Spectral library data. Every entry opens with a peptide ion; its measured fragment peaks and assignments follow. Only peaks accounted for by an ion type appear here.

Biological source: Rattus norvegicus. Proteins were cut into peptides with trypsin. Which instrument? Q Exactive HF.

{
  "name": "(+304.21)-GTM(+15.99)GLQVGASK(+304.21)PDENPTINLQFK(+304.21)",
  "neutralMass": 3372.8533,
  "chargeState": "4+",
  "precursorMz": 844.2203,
  "peaks": [[120.08, 24, "imm. F"], [228.13, 12, "VGA internal"], [305.21, 51, "whole tag"], [426.23, 8, "NPTI internal"], [451.32, 92, "y1"], [456.17, 20, "PDEN internal"], [463.28, 9, "b2"], [539.32, 7, "PTINL internal"], [592.31, 14, "b3-H2O"], [598.39, 85, "y2"], [603.34, 12, "b4-CH4SO"], [610.32, 21, "b3"], [648.40, 11, "GASK(+304.21) internal"], [667.34, 100, "b4"], [708.44, 12, "y3-H2O"], [709.42, 23, "y3-NH3"], [716.43, 14, "b5-CH4SO"], [726.45, 47, "y3"], [752.43, 18, "a5"], [780.42, 59, "b5"], [839.53, 15, "y4"], [908.48, 41, "b6"], [936.55, 6, "y5-NH3"], [943.55, 8, "b7-CH4SO"], [953.58, 26, "y5"], [1007.55, 20, "b7"], [1064.57, 6, "b8"], [1135.61, 6, "b9"], [1590.95, 32, "b11-CH4SO"], [1626.95, 15, "a11"], [1636.93, 20, "b11-H2O"], [1654.94, 54, "b11"], [1803.02, 7, "b13-CH4SO"], [1867.02, 8, "b13"], [1932.06, 6, "b14-CH4SO"], [2046.11, 17, "b15-CH4SO"], [2110.11, 16, "b15"]]
}
Confidence: 99%

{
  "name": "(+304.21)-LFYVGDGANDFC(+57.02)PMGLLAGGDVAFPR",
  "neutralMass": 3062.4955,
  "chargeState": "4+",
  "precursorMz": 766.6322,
  "peaks": [[120.08, 79, "imm. F"], [136.08, 50, "imm. Y"], [175.12, 17, "y1"], [230.08, 10, "GDG internal"], [255.14, 9, "y2-NH3"], [272.17, 13, "y2"], [286.12, 14, "PMG internal"], [305.21, 22, "whole tag"], [418.30, 23, "b1"], [419.24, 11, "y3"], [490.28, 12, "y4"], [565.37, 48, "b2"], [589.35, 28, "y5"], [700.44, 9, "a3"], [728.43, 100, "b3"], [761.40, 62, "y7"], [818.42, 86, "y8"], [827.50, 50, "b4"], [884.52, 8, "b5"], [889.45, 75, "y9"], [999.55, 13, "b6"], [1002.54, 32, "y10"], [1056.57, 16, "b7"], [1127.60, 12, "b8"], [1172.65, 16, "y12"], [1303.68, 35, "y13"], [1356.68, 14, "b10"], [1400.74, 28, "y14"]]
}
Confidence: 99%

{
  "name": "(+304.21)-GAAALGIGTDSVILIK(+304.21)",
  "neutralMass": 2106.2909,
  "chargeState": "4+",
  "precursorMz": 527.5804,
  "peaks": [[141.07, 2, "GT-H2O internal"], [143.12, 8, "LG-CO internal"], [159.08, 4, "GT internal"], [171.11, 4, "LG internal"], [185.13, 1, "AL internal"], [199.18, 8, "IL-CO internal"], [203.07, 3, "DS internal"], [217.08, 2, "TD internal"], [227.18, 3, "IL internal"], [228.13, 2, "GIG internal"], [286.10, 5, "TDS-H2O internal"], [304.11, 2, "TDS internal"], [305.21, 7, "whole tag"], [361.14, 4, "GTDS internal"], [362.24, 3, "b1"], [387.19, 2, "IGTD internal"], [405.28, 2, "a2"], [433.27, 14, "b2"], [451.32, 89, "y1"], [476.32, 4, "a3"], [504.31, 49, "b3"], [547.35, 7, "a4"], [564.40, 59, "y2"], [575.35, 100, "b4"], [660.44, 3, "a5"], [677.49, 33, "y3"], [688.43, 27, "b5"], [745.45, 93, "b6"], [790.57, 6, "y4"], [830.54, 2, "a7"], [858.54, 18, "b7"], [915.56, 2, "b8"]]
}
Confidence: 99%

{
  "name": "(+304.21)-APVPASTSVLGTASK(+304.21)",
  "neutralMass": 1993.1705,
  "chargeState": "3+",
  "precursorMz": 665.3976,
  "peaks": [[141.10, 2, "PA-CO internal"], [169.10, 6, "PA internal"], [238.12, 6, "PAS-H2O internal"], [256.13, 10, "PAS internal"], [305.21, 6, "whole tag"], [348.26, 1, "a1"], [376.25, 12, "b1"], [451.32, 21, "y1"], [473.30, 2, "b2"], [538.35, 36, "y2"], [544.38, 7, "a3"], [572.37, 100, "b3"], [609.39, 14, "y3"], [669.43, 16, "b4"], [692.43, 2, "y4-H2O"], [710.44, 10, "y4"], [712.47, 2, "a5"], [740.46, 37, "b5"], [749.45, 14, "y5-H2O"], [767.46, 32, "y5"], [799.50, 2, "a6"], [809.49, 6, "b6-H2O"], [827.50, 15, "b6"], [862.53, 8, "y6-H2O"], [880.54, 11, "y6"], [910.53, 5, "b7-H2O"], [928.54, 2, "b7"], [997.56, 32, "b8-H2O"], [1015.57, 6, "b8"], [1096.63, 8, "b9-H2O"], [1114.64, 2, "b9"], [1254.73, 1, "y10"], [1515.87, 1, "a14"], [1543.86, 3, "b14"], [1994.18, 16, "precursor"]]
}
Confidence: 99%

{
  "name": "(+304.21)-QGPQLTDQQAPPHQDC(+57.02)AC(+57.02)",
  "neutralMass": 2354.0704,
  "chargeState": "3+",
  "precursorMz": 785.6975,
  "peaks": [[110.07, 12, "imm. H"], [155.08, 3, "GP internal"], [172.11, 4, "QA-CO internal"], [179.05, 29, "y1"], [189.09, 2, "TD-CO internal"], [200.10, 2, "QA internal"], [215.14, 3, "LT internal"], [217.08, 4, "TD internal"], [226.12, 5, "PQ internal"], [235.12, 5, "PH internal"], [244.09, 8, "DQ internal"], [250.09, 8, "y2"], [257.12, 4, "QQ internal"], [266.12, 4, "HQ internal"], [283.14, 4, "GPQ internal"], [305.21, 5, "whole tag"], [332.17, 3, "PPH internal"], [345.14, 5, "TDQ internal"], [363.18, 2, "PHQ internal"], [372.15, 3, "DQQ internal"], [381.15, 3, "HQD internal"], [403.21, 2, "APPH internal"], [405.28, 2, "a1"], [410.12, 2, "y3"], [433.27, 33, "b1"], [458.22, 2, "QLTD internal"], [460.23, 6, "PPHQ internal"], [473.27, 3, "b2-NH3"], [478.20, 3, "PHQD internal"], [490.29, 39, "b2"], [541.18, 2, "HQDC(+57.02) internal"], [575.26, 11, "PPHQD internal"], [587.35, 6, "b3"], [635.19, 2, "y5-H2O"], [653.20, 3, "y5"], [687.41, 12, "a4"], [698.38, 2, "b4-NH3"], [709.27, 3, "PHQDC(+57.02)A internal"], [715.41, 95, "b4"], [735.29, 8, "PPHQDC(+57.02) internal"], [790.26, 29, "y6"], [811.46, 3, "b5-NH3"], [828.49, 47, "b5"], [869.30, 2, "y7-H2O"], [887.31, 19, "y7"], [911.53, 2, "b6-H2O"], [912.51, 5, "b6-NH3"], [929.54, 29, "b6"], [966.35, 6, "y8-H2O"], [984.37, 100, "y8"], [1026.55, 4, "b7-H2O"], [1027.54, 2, "b7-NH3"], [1044.56, 22, "b7"], [1055.40, 17, "y9"], [1154.61, 4, "b8-H2O"], [1166.44, 5, "y10-NH3"], [1172.62, 10, "b8"], [1294.49, 4, "y11-NH3"], [1300.68, 13, "b9"], [1353.70, 3, "b10-H2O"], [1371.72, 15, "b10"]]
}
Confidence: 99%